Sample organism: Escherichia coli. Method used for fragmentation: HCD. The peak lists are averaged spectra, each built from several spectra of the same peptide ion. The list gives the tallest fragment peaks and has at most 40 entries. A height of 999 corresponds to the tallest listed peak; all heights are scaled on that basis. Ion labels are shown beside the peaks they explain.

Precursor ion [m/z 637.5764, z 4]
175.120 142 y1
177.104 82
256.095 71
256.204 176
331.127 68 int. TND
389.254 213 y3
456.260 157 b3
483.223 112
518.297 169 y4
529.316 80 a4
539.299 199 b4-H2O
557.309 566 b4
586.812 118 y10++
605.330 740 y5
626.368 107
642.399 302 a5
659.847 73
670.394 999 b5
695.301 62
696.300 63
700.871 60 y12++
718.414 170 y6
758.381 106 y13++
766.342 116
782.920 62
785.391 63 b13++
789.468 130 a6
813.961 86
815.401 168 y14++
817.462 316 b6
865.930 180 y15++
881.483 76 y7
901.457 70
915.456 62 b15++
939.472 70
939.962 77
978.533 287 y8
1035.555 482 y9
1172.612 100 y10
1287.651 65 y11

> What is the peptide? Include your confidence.
(cam)-RIETLFTNDLDHGPYISETLR
Match confidence: very likely, 90%
Other possibilities: RIE(cam)TLFTNDLDHGPYISETLR [long shot, 10%]
These differ only in where the modification sits.

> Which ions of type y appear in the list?
y1, y3, y4, y5, y6, y7, y8, y9, y10, y11, y12, y13, y14 and y15.

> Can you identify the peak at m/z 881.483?
Peak m/z 881.483 -> y7: the last 7 residues (YISETLR), charge 1+.

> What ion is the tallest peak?
You are looking at b5 at m/z 670.394, which corresponds to the first 5 residues (RIETL), charge 1+.

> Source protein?
DNA-directed RNA polymerase subunit beta (rpoB, P0A8V2), residues 332 to 352.